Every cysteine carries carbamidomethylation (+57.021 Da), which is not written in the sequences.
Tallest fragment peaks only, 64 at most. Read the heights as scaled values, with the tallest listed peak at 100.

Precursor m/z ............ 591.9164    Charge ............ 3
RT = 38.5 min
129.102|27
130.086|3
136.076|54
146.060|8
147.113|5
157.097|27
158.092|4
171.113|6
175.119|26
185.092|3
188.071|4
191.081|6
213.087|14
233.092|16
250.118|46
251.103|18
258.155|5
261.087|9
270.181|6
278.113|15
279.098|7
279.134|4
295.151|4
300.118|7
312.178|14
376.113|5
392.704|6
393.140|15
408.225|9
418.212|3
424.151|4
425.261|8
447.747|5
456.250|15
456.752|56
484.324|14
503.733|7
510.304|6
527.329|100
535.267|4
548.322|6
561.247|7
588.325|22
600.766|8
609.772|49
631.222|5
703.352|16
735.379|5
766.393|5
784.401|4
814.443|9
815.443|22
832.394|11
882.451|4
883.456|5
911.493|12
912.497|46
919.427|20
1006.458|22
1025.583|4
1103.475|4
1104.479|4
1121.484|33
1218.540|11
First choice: NYDYPN[Deamidated]SSEDYIHR [near certain]
Formula: C77H104N20O29
Mass error: -0.2 ppm
Bond coverage: 12 of 13
Protein: Probable ATP-dependent RNA helicase DDX5 (DDX5, P17844)
Protein positions: 415-428
Peak labels: 175.12 y1; 312.18 y2; 425.26 y3; 588.33 y4; 703.35 y5; 832.39 y6; 919.43 y7; 1006.46 y8; 503.73 y8^2; 1121.48 y9; 561.25 y9^2; 1218.54 y10; 609.77 y10^2; 278.11 b2; 393.14 b3; 158.09 y1-17; 295.15 y2-17; 1103.48 y9-18; 600.77 y10-18^2; 261.09 b2-17; 376.11 b3-17; 250.12 a2; 185.09 int(PN[Deamidated]-28); 213.09 int(PN[Deamidated]); 251.10 int(YD-28); 279.10 int(YD); 300.12 int(PN[Deamidated]S); 631.22 int(PN[Deamidated]SSED); 136.08 imm(Y); 1104.48 y9-18 13C

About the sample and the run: Sample origin: Homo sapiens. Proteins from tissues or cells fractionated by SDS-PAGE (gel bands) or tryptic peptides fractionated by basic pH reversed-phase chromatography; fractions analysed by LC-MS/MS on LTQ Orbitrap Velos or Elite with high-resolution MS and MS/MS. Experimental condition: clinical group: histologically normal; time: adult; material: CD4+ T cells; extract: basic reversed-phase peptide fractionation; method: basic reversed-phase fractionation, LTQ Orbitrap Elite; fraction: 08. Which fragmentation method? HCD.